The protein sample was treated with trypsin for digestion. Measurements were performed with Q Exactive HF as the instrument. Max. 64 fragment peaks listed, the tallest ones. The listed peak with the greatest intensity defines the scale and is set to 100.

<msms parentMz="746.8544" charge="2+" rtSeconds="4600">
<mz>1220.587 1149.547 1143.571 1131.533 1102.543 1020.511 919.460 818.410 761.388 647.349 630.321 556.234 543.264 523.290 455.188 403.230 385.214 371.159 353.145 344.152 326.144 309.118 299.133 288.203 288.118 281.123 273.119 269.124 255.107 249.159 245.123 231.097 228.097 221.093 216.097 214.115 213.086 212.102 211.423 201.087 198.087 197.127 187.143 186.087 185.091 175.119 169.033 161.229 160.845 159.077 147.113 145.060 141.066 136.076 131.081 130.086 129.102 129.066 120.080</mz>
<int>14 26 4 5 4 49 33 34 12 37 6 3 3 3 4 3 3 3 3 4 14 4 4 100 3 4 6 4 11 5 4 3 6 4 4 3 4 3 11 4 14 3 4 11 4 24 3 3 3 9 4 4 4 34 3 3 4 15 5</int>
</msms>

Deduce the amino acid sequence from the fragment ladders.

Precursor: m/z 746.8544; charge: 2+; neutral mass: 1491.694 Da.

y-ion ladder, read starting at the C-terminus, from H2O plus a proton (19.018):
y1 175.119: +156.101 = R
y2 288.203: +113.084 = L/I
y3 403.230: +115.027 = D
y5 647.349: +244.119 = a gap (could be F + P, or L/I + M, in either order)
y6 761.388: +114.039 = N
y7 818.410: +57.022 = G
y8 919.460: +101.050 = T
y9 1020.511: +101.051 = T
y10 1149.547: +129.036 = E
y11 1220.587: +71.040 = A
Spacing between the final y ion and MH+: 272.11 = an unassigned stretch

b series, read from the N-terminus, starting from a proton (1.007):
b 129.066: +128.059 = a gap (could be Q, or A + G, in either order)
b 186.087: +57.021 = G
b 273.119: +87.032 = S
b 344.152: +71.033 = A

That gives <128.059>GSAETTGN<244.119>DLR; these steps do not settle the rest. Read L as L or I.

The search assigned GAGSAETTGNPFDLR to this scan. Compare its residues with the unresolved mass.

128.059 = GA (calculated 128.059)
244.119 = PF (calculated 244.121)
Whole peptide: calculated 1491.695 Da, measured 1491.694.

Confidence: almost certain
Peaks accounted for: 120.08 Imm-F | 129.07 b2 | 131.08 internal SA-CO | 141.07 internal SA-H2O | 145.06 internal GS | 159.08 internal SA | 175.12 y1 | 186.09 b3 | 198.09 internal AGS-H2O | 201.09 internal AE | 212.10 internal NP | 213.09 internal ET-H2O | 216.10 internal AGS | 231.10 internal ET | 245.12 a4 | 255.11 b4-H2O | 269.12 internal GNP | 273.12 b4 | 288.12 internal SAE | 288.20 y2 | 326.14 b5-H2O | 344.15 b5 | 385.21 y3-H2O | 403.23 y3 | 455.19 b6-H2O | 556.23 b7-H2O | 630.32 y5-NH3 | 647.35 y5 | 761.39 y6 | 818.41 y7 | 919.46 y8 | 1020.51 y9 | 1131.53 y10-H2O | 1149.55 y10 | 1220.59 y11